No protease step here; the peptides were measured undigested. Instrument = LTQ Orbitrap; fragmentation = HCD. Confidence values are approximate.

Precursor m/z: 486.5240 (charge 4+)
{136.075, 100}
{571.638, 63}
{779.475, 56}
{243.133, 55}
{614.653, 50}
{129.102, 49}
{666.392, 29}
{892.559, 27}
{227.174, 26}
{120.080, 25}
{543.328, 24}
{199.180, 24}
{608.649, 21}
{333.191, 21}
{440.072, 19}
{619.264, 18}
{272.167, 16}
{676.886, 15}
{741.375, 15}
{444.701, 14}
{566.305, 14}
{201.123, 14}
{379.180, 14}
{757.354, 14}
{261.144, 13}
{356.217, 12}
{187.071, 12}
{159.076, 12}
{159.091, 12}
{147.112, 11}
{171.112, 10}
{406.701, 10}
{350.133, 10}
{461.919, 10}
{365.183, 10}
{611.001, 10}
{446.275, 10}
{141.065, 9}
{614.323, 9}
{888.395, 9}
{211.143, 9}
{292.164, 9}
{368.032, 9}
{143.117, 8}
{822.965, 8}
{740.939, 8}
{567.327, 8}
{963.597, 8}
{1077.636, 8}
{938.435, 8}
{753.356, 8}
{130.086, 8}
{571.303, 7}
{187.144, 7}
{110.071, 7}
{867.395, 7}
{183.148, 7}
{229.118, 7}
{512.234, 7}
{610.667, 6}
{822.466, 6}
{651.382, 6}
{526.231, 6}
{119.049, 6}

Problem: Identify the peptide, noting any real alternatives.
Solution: LGEYKFQNALLVRYTK
ID confidence: 0.99

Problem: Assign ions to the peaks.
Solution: 120.08 is immonium F, 129.10 is y1-H2O, 130.09 is y1-NH3, 136.08 is immonium Y, 143.12 is a2, 147.11 is y1, 171.11 is b2, 350.13 is int(GEY), 567.33 is y4, 610.67 is y15^3+, 611.00 is y15^3+ iso1, 666.39 is y5, 676.89 is y11^2+, 740.94 is y12^2+, 779.48 is y6, 822.47 is y13^2+, 822.97 is y13^2+ iso1, 892.56 is y7, 963.60 is y8, 1077.64 is y9

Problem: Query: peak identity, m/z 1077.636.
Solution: It is y9 at m/z 1077.636: the last 9 residues (NALLVRYTK), charge 1+.

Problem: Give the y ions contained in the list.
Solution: y1, y4, y5, y6, y7, y8, y9, y11, y12, y13 and y15.